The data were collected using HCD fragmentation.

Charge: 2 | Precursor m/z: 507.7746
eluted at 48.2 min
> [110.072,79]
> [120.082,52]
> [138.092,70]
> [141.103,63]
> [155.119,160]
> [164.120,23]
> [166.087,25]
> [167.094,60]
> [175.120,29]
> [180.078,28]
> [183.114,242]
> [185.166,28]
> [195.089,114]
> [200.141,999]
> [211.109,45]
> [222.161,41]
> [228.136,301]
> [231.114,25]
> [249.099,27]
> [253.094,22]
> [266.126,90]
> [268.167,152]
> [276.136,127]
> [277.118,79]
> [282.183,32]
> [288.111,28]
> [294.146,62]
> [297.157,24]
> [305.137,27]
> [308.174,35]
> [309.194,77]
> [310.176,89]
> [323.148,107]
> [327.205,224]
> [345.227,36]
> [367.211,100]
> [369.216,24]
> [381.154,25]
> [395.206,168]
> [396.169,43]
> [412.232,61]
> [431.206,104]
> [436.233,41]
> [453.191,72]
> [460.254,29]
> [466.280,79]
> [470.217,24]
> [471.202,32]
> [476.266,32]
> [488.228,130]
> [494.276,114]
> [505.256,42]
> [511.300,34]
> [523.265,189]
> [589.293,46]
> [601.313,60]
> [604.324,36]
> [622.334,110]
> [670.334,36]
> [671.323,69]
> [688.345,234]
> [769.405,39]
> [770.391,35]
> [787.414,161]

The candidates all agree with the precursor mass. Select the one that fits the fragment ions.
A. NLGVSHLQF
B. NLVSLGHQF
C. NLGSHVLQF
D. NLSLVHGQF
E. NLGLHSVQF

NLVSLGHQF, labeled B. Matched ions (b and y): 4 for A, 9 for B, 4 for C, 5 for D and 5 for E.

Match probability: 99%
Annotated peaks: 166.087 (y1), 294.146 (y2), 431.206 (y3), 488.228 (y4), 601.313 (y5), 688.345 (y6), 787.414 (y7), 228.136 (b2), 327.205 (b3), 276.136 (y2-H2O), 277.118 (y2-NH3), 470.217 (y4-H2O), 471.202 (y4-NH3), 670.334 (y6-H2O), 671.323 (y6-NH3), 769.405 (y7-H2O), 770.391 (y7-NH3), 211.109 (b2-NH3), 309.194 (b3-H2O), 310.176 (b3-NH3), 200.141 (a2), 167.094 (int GH-CO), 195.089 (int GH), 266.126 (int HQ), 308.174 (int LGH), 323.148 (int GHQ), 395.206 (int SLGH), 436.233 (int LGHQ), 110.072 (immonium H), 120.082 (immonium F)